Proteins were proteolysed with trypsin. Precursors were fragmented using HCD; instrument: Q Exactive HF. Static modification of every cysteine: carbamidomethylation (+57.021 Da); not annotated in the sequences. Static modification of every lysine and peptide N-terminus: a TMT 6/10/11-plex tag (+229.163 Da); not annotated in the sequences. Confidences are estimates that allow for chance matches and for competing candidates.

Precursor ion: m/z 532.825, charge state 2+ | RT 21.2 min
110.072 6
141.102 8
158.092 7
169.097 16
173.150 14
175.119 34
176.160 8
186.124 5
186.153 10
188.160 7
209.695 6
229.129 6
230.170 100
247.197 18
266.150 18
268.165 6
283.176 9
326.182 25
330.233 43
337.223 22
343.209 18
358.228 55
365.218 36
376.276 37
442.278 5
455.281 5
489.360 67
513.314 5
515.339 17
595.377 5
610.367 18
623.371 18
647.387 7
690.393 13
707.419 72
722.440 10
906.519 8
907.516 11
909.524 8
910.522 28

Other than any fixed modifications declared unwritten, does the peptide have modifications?
None to report.

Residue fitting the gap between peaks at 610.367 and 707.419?
The step is 97.052; proline (P) has residue mass 97.053 and matches it.

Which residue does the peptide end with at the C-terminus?
R, arginine.

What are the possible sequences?
1. QPPAVPAR 0.99

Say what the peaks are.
{"230.17": "tag ion", "707.42": "y7", "358.23": "b1", "330.23": "a1", "365.22": "internal PPAV", "175.12": "y1", "326.18": "y3-NH3", "343.21": "y3", "610.37": "y6", "266.15": "internal PPA", "623.37": "b4", "169.10": "internal PA", "690.39": "y7-NH3", "722.44": "b5", "141.10": "internal PA-CO", "158.09": "y1-NH3", "229.13": "y2-NH3", "268.17": "internal PAV", "455.28": "b2", "595.38": "a4", "442.28": "y4", "513.31": "y5"}

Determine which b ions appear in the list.
b1, b2, b4 and b5.

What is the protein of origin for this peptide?
Disabled homolog 2 (DAB2, P98082), residues 662 to 669.